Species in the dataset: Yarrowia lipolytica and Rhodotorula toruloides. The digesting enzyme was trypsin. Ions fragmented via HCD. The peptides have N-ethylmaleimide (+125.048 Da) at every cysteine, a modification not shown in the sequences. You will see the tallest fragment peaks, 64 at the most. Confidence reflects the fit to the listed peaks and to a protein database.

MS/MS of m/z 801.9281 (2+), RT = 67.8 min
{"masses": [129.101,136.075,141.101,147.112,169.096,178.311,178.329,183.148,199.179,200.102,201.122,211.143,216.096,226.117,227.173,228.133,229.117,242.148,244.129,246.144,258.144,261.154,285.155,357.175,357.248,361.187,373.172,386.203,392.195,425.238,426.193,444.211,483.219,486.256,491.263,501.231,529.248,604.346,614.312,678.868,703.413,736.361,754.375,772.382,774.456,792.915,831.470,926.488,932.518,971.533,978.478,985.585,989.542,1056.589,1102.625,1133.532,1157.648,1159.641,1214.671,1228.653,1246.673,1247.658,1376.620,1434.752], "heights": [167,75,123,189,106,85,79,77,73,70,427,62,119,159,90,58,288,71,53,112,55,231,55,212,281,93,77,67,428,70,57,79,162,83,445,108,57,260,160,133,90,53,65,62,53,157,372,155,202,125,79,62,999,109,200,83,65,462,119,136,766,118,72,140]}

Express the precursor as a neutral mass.
In daltons, 1601.842, from (m/z − 1.00728) × 2.

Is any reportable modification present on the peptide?
No modification to report.

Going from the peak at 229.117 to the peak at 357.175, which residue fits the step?
Observed difference: 128.058. Matching residue: glutamine (Q). Residue mass: 128.059.

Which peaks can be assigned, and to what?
{"y1 +K": 147.112, "y2 +N": 261.154, "y3 +M": 392.195, "y4 +V": 491.263, "y5 +I": 604.346, "y6 +V": 703.413, "y7 +A": 774.456, "y8 +G": 831.470, "y9 +T": 932.518, "y10 +G": 989.542, "y11 +L": 1102.625, "y12 +G": 1159.641, "y13 +S": 1246.673, "b2 +DL": 229.117, "b3 +Q": 357.175, "b4 +S": 444.211, "b5 +G": 501.231, "b6 +L": 614.312, "b8 +GT": 772.382, "y1-18": 129.101, "y2-17": 244.129, "y10-18": 971.533, "y13-18": 1228.653, "y14-18^2+": 678.868, "b4-18": 426.193, "b5-18": 483.219, "b8-18": 754.375, "a2": 201.122, "prec-18^2+": 792.915, "internal QS": 216.096, "internal GLG": 228.133, "internal LQ": 242.148, "internal SGL": 258.144, "internal LQSG": 386.203}

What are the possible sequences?
1. DLQSGLGTGAVIVMNK (99%)